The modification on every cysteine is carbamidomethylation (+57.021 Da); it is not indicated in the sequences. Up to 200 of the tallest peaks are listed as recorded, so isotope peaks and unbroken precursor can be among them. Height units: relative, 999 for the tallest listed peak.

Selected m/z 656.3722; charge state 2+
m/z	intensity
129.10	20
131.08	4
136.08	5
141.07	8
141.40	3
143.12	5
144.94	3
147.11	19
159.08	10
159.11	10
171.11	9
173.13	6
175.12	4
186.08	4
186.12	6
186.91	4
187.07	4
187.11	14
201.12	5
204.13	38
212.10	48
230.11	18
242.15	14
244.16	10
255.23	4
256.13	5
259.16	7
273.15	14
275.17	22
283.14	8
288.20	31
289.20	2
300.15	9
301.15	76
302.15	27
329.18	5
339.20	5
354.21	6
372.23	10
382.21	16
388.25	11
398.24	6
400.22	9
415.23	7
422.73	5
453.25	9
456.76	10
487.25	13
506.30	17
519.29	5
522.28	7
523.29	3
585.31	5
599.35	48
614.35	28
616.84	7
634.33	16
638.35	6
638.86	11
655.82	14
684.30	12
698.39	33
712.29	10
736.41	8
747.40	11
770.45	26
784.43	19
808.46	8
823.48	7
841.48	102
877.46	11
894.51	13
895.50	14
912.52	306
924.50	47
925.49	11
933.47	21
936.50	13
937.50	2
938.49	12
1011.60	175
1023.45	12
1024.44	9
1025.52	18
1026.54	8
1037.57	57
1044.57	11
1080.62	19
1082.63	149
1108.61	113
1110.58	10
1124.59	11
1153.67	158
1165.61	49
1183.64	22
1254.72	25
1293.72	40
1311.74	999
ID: GTAAVAARPELAGK
Est. probability: 99%
Mods: none; Share of listed intensity explained: 79%; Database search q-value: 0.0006; Observed mass: 1310.730 Da; Termini: one end was not made by the enzyme; Order not fixed by the main ion series: G1-T2, P9-E10
Explained peaks:
129.10 y1-H2O
131.08 a2
141.07 b2-H2O
143.12 internal-AV-CO
147.11 y1
159.08 b2
171.11 internal-AV
186.12 y2-H2O
187.11 y2-NH3
204.13 y2
212.10 b3-H2O
230.11 b3
242.15 internal-AAV
273.15 a4
275.17 y3
283.14 b4-H2O
301.15 b4
302.15 b4 M+1
372.23 a5
382.21 b5-H2O
388.25 y4
400.22 b5
453.25 b6-H2O
456.76 y9++
506.30 y10++
519.29 b11++
614.35 y6
698.39 b8
770.45 y7
823.48 y8-H2O
841.48 y8
894.51 y9-H2O
895.50 y9-NH3
912.52 y9
1011.60 y10
1037.57 b11
1082.63 y11
1108.61 b12
1153.67 y12
1311.74 precursor

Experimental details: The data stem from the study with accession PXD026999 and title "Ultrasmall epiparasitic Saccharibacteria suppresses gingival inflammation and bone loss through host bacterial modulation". Taxonomy: Schaalia odontolytica. Sample conditions: material: cell wall; medium: brain heart infusion (BHI) broth; time: 24 h growth; extract: mutanolysin-released cell wall proteins. For digestion, trypsin was used. Tandem mass spectra were obtained on Orbitrap Fusion.